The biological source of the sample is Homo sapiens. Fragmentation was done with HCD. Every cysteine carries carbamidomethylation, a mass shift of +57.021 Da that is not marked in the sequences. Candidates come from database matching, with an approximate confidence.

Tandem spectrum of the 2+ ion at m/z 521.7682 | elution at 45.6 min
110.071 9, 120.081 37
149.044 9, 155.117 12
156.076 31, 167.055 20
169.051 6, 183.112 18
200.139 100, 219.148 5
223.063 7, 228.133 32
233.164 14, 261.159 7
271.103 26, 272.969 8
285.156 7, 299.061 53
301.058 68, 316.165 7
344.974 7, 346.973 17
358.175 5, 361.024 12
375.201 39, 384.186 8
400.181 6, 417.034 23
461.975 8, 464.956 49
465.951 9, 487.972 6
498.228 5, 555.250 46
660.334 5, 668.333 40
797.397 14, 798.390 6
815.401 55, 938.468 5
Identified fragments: [(200.14, "a2"), (815.40, "y7"), (555.25, "y5"), (668.33, "y6"), (375.20, "b3"), (120.08, "imm F"), (228.13, "b2"), (156.08, "y1"), (271.10, "y2"), (797.40, "y7-H2O"), (233.16, "internal LF-CO"), (110.07, "imm H"), (384.19, "y3"), (285.16, "internal IGN"), (261.16, "internal LF"), (400.18, "internal GNLD"), (498.23, "y4"), (358.18, "b3-NH3")]
Top candidate: NLFIGNLDH, probability 0.99
Modified residues: none | Calculated monoisotopic mass: 1041.5243 Da | Error: -2.4 ppm | Explained intensity: 57% | Taxon: Homo sapiens | Precursor neutral mass: 1041.522 Da | Residues the ladder does not order: N1-L2